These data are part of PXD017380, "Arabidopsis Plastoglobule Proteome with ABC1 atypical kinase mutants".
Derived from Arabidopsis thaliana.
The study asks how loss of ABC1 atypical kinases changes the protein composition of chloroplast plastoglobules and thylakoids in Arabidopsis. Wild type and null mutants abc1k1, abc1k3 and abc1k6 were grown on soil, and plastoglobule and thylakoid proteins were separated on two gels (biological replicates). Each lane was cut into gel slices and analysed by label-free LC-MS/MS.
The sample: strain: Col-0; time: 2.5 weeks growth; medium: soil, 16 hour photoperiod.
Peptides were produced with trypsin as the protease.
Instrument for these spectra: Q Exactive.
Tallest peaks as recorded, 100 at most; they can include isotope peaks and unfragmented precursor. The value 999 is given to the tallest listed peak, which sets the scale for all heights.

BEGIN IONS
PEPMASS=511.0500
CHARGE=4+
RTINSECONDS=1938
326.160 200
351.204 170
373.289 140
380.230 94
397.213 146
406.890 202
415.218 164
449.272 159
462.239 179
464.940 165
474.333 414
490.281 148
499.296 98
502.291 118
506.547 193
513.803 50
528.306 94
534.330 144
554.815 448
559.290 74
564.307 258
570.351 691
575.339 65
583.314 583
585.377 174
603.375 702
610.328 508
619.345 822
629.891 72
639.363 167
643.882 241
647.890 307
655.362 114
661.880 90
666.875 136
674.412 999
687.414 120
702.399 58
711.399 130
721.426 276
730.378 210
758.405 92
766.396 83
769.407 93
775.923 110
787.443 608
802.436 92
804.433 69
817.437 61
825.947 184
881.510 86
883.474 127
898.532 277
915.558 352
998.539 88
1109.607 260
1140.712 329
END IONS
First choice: QTIKEFGPPKQIAETLIK 99%
Explained intensity: 57% | Bond coverage: 10 of 17 | Species: Arabidopsis thaliana | Neutral mass: 2040.171 Da | Residues the ladder does not order: Q1-E5, Q11-I12, L16-K18
Fragment matches:
m/z 674.412: y6
m/z 619.345: b11-NH3++
m/z 603.375: y5
m/z 583.314: b5-NH3
m/z 554.815: b10-H2O++
m/z 474.333: y4
m/z 915.558: y8
m/z 1140.712: y10
m/z 647.890: y12++
m/z 898.532: y8-NH3
m/z 721.426: y13++
m/z 1109.607: b10-NH3
m/z 730.378: b6-NH3
m/z 506.547: prec-H2O++++
m/z 825.947: b15-H2O++
m/z 462.239: int. KEFG
m/z 449.272: y8-H2O++
m/z 373.289: y3
m/z 711.399: b13-NH3++
m/z 883.474: b8-H2O
m/z 775.923: b14-NH3++
m/z 380.230: int. GPPK
m/z 998.539: b9
m/z 804.433: b7